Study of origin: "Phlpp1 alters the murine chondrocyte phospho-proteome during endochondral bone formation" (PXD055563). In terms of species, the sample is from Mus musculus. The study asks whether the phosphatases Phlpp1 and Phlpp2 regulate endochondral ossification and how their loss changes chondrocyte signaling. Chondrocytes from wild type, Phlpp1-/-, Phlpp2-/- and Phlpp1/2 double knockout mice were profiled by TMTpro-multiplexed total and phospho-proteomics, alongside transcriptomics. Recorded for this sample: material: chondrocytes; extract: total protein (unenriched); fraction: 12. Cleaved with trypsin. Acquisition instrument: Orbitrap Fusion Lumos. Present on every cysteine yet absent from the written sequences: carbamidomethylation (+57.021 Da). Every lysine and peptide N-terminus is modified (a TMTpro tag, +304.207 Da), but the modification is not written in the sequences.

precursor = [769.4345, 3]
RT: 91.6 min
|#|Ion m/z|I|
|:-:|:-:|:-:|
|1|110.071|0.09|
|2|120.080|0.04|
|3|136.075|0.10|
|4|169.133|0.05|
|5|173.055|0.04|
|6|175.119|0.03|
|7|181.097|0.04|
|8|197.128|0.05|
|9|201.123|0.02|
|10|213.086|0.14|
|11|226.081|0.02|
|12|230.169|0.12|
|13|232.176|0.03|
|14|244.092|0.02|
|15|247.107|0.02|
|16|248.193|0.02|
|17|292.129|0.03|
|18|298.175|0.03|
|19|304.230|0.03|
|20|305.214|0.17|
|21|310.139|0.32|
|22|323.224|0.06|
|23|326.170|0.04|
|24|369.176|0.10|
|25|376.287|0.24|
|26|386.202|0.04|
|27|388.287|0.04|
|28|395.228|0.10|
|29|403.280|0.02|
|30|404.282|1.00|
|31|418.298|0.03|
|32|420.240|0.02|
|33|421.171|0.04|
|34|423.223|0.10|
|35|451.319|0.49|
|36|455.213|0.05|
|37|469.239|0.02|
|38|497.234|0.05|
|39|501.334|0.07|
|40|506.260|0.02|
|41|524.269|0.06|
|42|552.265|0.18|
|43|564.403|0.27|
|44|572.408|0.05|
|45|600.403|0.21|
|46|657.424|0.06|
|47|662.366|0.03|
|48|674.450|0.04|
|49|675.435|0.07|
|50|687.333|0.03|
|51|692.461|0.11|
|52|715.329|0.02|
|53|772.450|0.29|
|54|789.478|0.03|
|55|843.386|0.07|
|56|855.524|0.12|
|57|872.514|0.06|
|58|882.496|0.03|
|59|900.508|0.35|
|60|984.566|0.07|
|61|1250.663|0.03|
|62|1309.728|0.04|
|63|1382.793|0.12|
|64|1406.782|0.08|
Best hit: VPVGDQPPDIEYQIK (confidence 99%)
Protein: Dynamin-2 (Dnm2, P39054)
Organism: Mus musculus
Precursor neutral mass: 2305.282 Da
Matched peaks: 136.075 immonium Y | 169.133 int. PV-28 | 173.055 int. GD | 197.128 int. PV | 213.086 int. PD | 244.092 int. DQ | 292.129 int. YQ | 305.214 intact tag | 310.139 int. PPD | 326.170 int. PDI | 369.176 int. PVGD | 376.287 a1 | 404.282 b1 | 421.171 int. EYQ | 423.223 int. PPDI | 451.319 y1 | 455.213 int. PDIE | 497.234 int. PVGDQ | 501.334 b2 | 552.265 int. PPDIE | 564.403 y2 | 572.408 a3 | 600.403 b3 | 657.424 b4 | 674.450 y3-18 | 675.435 y3-17 | 692.461 y3 | 715.329 int. PPDIEY | 772.450 b5 | 855.524 y4 | 872.514 a6 | 882.496 b6-18 | 900.508 b6 | 984.566 y5 | 1309.728 y8 | 1406.782 y9